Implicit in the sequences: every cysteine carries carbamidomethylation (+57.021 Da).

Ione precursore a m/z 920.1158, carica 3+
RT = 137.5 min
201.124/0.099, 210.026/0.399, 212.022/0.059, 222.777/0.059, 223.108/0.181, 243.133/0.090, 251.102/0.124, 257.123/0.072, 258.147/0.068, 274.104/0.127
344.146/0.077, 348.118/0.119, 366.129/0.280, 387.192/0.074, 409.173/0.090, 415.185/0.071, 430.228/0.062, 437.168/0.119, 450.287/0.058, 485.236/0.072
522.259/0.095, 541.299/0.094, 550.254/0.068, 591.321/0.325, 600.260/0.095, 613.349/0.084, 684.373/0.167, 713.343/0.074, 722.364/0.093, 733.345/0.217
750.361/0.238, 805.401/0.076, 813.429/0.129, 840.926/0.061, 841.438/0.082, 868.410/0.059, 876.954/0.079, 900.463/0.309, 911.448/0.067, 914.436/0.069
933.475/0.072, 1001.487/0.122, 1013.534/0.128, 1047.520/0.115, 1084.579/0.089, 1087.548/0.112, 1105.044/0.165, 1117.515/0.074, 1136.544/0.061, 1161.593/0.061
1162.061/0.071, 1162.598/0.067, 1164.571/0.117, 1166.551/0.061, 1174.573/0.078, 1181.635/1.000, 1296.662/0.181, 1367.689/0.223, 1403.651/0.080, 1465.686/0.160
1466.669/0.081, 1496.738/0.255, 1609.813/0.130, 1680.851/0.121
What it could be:
1. YSDALDDLNAAIEADPALSEAYFKR - confident
PTMs: none | Chemical formula: C122H184N30O43 | Monoisotopic mass: 2757.3134 Da | Mass error: +4.4 ppm | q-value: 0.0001 | Residues the ladder does not order: Y1-S2, D7-L8, N9-A10, F23-R25
Fragment matches: y10 1181.635 | y10²⁺ 591.321 | y7 900.463 | b3 366.129 | y13 1496.738 | y12 1367.689 | y11 1296.662 | a2 223.108 | y5 684.373 | y20²⁺ 1105.044 | y14 1609.813 | y6 813.429 | y8 1013.534 | int. SDA 274.104 | b2 251.102 | y15 1680.851 | b3-H2O 348.118 | b4 437.168 | y19²⁺ 1047.520 | int. LS 201.124 | a5 522.259 | a4 409.173 | int. IE 243.133 | y9 1084.579 | y4 613.349 | int. LDD 344.146 | y14²⁺ 805.401 | int. NAA 257.123 | y17²⁺ 933.475 | int. DALD 415.185 | parent-NH3³⁺ 914.436 | b5 550.254 | y15²⁺ 840.926 | y21²⁺ 1161.593 | y3 450.287

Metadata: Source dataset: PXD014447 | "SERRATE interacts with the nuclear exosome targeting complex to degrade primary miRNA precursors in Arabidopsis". Derived from Arabidopsis thaliana. Digestion enzyme: trypsin. Instrument for these spectra: Q Exactive.